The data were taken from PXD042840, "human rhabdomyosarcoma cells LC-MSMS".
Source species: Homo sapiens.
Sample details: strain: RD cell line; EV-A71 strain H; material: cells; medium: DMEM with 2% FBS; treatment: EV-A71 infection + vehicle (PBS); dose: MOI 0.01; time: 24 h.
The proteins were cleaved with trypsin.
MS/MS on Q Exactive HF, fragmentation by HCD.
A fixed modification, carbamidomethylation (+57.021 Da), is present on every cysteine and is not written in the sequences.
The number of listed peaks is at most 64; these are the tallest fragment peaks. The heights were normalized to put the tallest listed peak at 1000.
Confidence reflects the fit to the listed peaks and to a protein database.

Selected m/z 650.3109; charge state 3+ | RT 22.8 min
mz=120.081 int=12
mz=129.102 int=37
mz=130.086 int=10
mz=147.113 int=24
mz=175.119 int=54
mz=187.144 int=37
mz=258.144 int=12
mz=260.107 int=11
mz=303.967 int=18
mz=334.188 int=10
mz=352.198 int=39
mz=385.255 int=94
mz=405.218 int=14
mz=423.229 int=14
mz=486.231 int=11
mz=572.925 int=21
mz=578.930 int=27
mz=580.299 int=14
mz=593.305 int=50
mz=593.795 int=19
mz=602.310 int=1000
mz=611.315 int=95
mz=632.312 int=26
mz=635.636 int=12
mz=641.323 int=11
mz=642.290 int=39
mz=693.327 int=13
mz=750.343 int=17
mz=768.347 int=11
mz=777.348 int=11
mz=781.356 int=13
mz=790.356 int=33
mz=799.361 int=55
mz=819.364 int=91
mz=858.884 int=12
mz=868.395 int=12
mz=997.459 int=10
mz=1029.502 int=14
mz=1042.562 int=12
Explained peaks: 147.113 [y1 +K] | 693.327 [y11++] | 799.361 [y13++ +PD] | 578.930 [y14+++ +H] | 352.198 [b3 +TLH] | 129.102 [y1-H2O] | 130.086 [y1-NH3] | 790.356 [y13-H2O++] | 858.884 [y14-H2O++] | 334.188 [b3-H2O] | 187.144 [a2]
Proposed peptide: TLHPDLGTDKDKEQWK with a calcium ion in place of two protons (+37.947 Da) (unlocalised)
P(correct): 40%
Competing matches: something unlisted 60%